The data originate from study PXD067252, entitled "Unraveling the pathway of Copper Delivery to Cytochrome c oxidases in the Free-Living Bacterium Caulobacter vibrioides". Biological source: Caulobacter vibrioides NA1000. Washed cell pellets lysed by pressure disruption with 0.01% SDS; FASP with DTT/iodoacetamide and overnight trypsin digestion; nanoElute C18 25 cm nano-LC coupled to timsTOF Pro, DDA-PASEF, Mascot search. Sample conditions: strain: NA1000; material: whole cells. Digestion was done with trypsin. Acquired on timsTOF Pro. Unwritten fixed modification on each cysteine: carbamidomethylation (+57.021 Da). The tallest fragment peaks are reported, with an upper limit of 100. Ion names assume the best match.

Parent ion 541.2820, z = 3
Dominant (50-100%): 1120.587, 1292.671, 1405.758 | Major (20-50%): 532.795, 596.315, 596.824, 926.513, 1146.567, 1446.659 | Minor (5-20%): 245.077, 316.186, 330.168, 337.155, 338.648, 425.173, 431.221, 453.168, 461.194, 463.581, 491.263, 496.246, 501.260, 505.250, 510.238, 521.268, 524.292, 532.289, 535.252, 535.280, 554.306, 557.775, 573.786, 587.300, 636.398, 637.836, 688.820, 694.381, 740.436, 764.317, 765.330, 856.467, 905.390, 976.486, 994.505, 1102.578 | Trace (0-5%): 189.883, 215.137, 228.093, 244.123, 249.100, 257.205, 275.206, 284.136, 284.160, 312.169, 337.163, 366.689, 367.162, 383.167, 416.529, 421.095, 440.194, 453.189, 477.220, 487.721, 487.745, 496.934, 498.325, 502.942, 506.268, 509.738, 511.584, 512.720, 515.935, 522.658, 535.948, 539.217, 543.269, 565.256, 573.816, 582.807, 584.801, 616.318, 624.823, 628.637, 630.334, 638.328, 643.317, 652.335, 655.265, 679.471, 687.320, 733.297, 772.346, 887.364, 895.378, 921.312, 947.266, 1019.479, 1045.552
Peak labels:
m/z 1292.671: y12+
m/z 1405.758: y13+
m/z 1120.587: y10+
m/z 926.513: y8+
m/z 596.315: y11++
m/z 532.289: y9++
m/z 740.436: y6+
m/z 535.280: prec-H2O+++
m/z 330.168: b3+
m/z 694.381: y13-H2O++
m/z 1102.578: y10-H2O+
m/z 431.221: b4+
m/z 637.836: y12-H2O++
m/z 316.186: internal TIT
m/z 587.300: y11-H2O++
m/z 638.328: y12-NH3++
m/z 215.137: internal TI
m/z 337.163: internal AGHA
m/z 502.942: y14+++
m/z 1045.552: y9-H2O+
m/z 275.206: y2+
Leading candidate: DTITAGHADSHQLKK (very strong, 98%)
PTMs: none
Mass error: +1.3 ppm
Matched intensity: 43%
Bond coverage: 9 of 14
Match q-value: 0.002
Protein's organism: Caulobacter vibrioides